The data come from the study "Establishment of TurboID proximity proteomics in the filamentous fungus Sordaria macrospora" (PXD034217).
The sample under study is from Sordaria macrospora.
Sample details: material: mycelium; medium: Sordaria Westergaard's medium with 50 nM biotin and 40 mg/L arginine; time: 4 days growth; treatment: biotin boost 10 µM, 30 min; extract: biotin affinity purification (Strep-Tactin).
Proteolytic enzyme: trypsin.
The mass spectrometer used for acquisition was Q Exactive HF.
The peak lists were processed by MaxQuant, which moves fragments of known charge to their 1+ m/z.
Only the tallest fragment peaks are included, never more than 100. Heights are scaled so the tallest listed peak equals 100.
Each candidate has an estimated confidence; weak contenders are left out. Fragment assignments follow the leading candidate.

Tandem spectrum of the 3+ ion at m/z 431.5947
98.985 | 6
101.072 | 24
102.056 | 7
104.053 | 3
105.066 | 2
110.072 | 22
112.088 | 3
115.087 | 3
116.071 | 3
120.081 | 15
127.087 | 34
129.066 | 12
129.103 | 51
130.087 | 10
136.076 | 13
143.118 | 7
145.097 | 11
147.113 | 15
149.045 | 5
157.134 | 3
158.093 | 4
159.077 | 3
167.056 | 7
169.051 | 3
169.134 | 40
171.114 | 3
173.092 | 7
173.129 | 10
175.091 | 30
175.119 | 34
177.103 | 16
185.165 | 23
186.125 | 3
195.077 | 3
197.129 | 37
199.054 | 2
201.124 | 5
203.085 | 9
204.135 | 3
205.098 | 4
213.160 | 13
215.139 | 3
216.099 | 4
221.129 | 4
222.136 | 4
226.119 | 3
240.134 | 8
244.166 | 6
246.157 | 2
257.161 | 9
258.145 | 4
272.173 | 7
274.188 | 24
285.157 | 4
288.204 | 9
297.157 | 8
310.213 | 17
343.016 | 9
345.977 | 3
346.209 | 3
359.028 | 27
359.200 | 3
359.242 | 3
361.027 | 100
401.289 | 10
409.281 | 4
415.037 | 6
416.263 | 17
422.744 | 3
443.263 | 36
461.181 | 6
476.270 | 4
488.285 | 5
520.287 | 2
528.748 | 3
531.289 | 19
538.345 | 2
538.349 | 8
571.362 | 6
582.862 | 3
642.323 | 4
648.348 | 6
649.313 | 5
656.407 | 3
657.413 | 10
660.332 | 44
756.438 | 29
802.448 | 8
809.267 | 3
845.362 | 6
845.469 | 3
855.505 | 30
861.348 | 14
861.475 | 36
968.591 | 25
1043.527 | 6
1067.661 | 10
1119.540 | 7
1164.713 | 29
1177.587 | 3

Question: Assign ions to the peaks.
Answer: 101.072 is a2 | 129.066 is b2 | 129.103 is y1-H2O | 130.087 is y1-NH3 | 147.113 is y1 | 222.136 is y4++ | 226.119 is b3 | 257.161 is y2-H2O | 258.145 is y2-NH3 | 285.157 is VGQ internal | 297.157 is PAQ internal | 310.213 is PVI internal | 346.209 is y3 | 409.281 is PVIV internal | 443.263 is y4 | 571.362 is y5 | 582.862 is y11++ | 756.438 is y7 | 855.505 is y8 | 968.591 is y9 | 1067.661 is y10 | 1164.713 is y11

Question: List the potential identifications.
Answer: {"GAPVIVGQKPAQK": 0.99}

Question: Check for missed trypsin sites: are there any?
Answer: Zero.

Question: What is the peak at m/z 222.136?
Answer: The ion y4++ gives the peak at m/z 222.136; it corresponds to the last 4 residues (PAQK), charge 2+.